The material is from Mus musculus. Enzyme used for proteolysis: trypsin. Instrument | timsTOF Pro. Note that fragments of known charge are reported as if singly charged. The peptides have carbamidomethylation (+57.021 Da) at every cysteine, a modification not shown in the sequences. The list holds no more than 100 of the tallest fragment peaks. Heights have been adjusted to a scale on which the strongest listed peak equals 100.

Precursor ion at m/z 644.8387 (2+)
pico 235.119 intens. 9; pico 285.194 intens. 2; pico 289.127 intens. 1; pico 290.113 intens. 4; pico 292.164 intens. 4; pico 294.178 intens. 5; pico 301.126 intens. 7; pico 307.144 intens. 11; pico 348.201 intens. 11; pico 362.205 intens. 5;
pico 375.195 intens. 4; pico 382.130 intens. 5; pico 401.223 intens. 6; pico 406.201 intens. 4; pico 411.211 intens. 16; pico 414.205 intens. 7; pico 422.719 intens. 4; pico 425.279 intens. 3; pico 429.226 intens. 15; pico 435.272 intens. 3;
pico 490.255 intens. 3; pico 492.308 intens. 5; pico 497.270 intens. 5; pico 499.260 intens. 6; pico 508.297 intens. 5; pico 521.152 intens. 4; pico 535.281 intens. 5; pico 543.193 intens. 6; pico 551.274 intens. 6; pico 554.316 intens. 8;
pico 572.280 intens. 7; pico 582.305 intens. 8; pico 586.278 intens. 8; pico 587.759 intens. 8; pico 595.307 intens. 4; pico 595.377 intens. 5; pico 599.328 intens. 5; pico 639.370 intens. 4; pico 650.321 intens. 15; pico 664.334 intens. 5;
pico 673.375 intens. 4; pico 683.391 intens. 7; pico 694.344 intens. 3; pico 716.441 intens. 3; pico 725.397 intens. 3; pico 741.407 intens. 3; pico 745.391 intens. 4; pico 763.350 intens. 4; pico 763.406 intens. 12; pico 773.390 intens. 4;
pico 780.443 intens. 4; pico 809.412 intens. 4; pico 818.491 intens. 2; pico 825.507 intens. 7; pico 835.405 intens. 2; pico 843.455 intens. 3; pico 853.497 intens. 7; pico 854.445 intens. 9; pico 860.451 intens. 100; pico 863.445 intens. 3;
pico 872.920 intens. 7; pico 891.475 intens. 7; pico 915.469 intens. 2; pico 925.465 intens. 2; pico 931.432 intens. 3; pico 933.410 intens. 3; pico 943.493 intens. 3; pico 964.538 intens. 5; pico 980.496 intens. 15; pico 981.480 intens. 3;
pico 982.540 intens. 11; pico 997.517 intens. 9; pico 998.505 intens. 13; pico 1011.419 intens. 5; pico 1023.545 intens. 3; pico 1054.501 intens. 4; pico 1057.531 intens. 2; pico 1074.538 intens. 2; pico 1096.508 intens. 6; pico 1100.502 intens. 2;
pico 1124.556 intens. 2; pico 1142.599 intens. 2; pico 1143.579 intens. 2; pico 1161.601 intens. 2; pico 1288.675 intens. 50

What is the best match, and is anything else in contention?
KYHPLTLECK - 0.99

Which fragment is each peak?
y7 at 860.45 | precursor at 1288.68 | b3-H2O at 411.21 | b3 at 429.23 | y5 at 650.32 | y8-NH3 at 980.50 | y6 at 763.41 | internal HPL at 348.20 | b8 at 982.54 | y2 at 307.14 | internal HP at 235.12 | y8 at 997.52 | internal PLTLE at 554.32 | b7 at 853.50 | y9-NH3(2+) at 572.28 | y8(2+) at 499.26 | b8-H2O at 964.54 | y6-H2O at 745.39 | b5 at 639.37 | y2-NH3 at 290.11 | b2 at 292.16 | y8-H2O(2+) at 490.26 | internal PLTL at 425.28 | b9-H2O at 1124.56

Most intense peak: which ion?
m/z: 860.451 | Ion: y7 | Description: the last 7 residues (PLTLECK), charge 1+

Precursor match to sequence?
The calculated m/z equals 644.8395; accordingly, the error equals -1.3 ppm.

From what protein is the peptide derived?
Sperm-associated microtubule inner protein 5 (Spmip5, Q9CQT6), residues 85 to 94.